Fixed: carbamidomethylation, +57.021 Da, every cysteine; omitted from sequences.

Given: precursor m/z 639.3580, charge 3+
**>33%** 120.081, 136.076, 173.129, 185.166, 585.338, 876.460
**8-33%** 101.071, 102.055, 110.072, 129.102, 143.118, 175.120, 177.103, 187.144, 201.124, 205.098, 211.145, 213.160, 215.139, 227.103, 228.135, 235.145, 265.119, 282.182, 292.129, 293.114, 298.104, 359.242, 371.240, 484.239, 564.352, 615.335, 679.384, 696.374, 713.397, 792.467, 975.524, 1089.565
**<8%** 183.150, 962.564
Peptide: VISLSDVLNVYQPEIAR
Certainty: 0.99
Next best: n/a
Modifications: none
Theoretical neutral mass: 1915.0415 Da
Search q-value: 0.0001
From protein: Lysine--tRNA ligase (lysS, A0AA87TFK7)
Location: 301-317
Precursor neutral mass: 1915.052 Da
Stretches of unproven order: V1-I2, S3-D6, V7-L8, P13-E14, I15-A16
Fragment matches:
175.120,y1
359.242,y3
585.338,y5
713.397,y6
876.460,y7
975.524,y8
1089.565,y9
213.160,b2
615.335,b6
696.374,y6-NH3
282.182,b3-H2O
185.166,a2
173.129,IS-CO internal
201.124,IS internal
227.103,PE internal
228.135,LN internal
292.129,YQ internal
101.071,imm(Q)
102.055,imm(E)
136.076,imm(Y)

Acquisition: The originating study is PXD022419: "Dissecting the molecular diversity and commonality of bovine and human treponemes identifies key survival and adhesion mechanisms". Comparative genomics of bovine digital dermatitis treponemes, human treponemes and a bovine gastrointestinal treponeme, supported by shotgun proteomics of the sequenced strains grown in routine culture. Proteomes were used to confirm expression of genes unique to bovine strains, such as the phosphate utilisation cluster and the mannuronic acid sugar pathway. Recorded for this sample: organism: Treponema sp. T19; material: cell pellet. The proteins were cleaved with trypsin. Acquired on Q Exactive.